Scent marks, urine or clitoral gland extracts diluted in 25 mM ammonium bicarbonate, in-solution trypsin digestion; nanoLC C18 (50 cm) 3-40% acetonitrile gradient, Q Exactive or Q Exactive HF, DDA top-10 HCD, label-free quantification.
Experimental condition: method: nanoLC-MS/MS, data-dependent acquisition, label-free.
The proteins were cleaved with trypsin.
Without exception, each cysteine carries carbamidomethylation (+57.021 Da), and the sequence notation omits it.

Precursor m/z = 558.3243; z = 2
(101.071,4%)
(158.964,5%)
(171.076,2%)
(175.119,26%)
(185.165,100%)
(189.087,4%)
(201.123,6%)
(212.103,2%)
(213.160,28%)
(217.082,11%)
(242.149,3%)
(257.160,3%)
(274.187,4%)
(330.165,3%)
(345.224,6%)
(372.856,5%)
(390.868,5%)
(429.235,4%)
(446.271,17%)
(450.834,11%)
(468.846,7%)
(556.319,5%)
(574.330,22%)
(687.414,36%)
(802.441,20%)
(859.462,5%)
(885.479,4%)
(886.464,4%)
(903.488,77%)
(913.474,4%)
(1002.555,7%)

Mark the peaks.
175.119 [y1], 274.187 [y2], 345.224 [y3], 446.271 [y4], 574.330 [y5], 687.414 [y6], 802.441 [y7], 903.488 [y8], 1002.555 [y9], 213.160 [b2], 429.235 [b4], 257.160 [y2-NH3], 556.319 [y5-H2O], 885.479 [y8-H2O], 886.464 [y8-NH3], 185.165 [a2], 189.087 [TD-CO internal], 201.123 [VT internal], 217.082 [TD internal], 242.149 [IQ internal], 330.165 [TDI internal], 101.071 [imm(Q)]

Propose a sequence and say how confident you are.
LVTDIQTAVR, 0.99

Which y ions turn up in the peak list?
y1, y2, y3, y4, y5, y6, y7, y8 and y9.

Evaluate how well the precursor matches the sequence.
A theoretical m/z of 558.3246 puts the error at -0.5 ppm.

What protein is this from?
Prosaposin (Psap, P10960), residues 203 to 212.